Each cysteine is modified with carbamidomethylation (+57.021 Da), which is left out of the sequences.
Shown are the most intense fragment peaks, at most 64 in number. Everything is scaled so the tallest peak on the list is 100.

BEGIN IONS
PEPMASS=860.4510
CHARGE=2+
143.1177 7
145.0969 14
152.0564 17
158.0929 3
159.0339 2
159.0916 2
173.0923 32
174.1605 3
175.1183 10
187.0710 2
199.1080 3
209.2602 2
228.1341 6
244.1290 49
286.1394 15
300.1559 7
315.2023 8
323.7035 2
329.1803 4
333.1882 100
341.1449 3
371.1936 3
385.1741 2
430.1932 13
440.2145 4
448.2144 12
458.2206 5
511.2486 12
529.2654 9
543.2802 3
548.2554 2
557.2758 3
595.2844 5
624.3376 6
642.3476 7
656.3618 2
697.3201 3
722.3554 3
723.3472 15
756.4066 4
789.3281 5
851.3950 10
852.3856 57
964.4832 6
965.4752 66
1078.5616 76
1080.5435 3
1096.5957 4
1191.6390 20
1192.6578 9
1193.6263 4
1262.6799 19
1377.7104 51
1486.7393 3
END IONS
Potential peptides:
#1 TAAVDALLIEQFN[Deamidated]TGR, 0.99
PTMs: deamidation on N13; Backbone bonds with an ion: 13 of 15; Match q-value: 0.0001; Organism: Caenorhabditis elegans
Fragment ions:
a2 145.10
y1-NH3 158.09
b2 173.09
y1 175.12
int. DA 187.07
b3 244.13
int. AVD 286.14
int. DAL 300.16
y3 333.19
int. IEQ 371.19
b5-H2O 440.21
y4 448.21
b5 458.22
b6-H2O 511.25
b6 529.27
y5 595.28
b7-H2O 624.34
b7 642.35
y6 723.35
y7 852.39
y8 965.48
y9 1078.56
y10 1191.64
y11 1262.68
y12 1377.71

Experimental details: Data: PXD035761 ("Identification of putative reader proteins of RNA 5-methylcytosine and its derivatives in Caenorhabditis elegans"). The sample analysed here came from Caenorhabditis elegans. Conditions of this sample: material: whole worm lysate, RNA bait pulldown; time: gravid adult; medium: NGM plates with E. coli HB101. Proteins were digested with trypsin. The spectra were recorded on Q Exactive. Charge deconvolution was applied to those fragments whose charge was readable.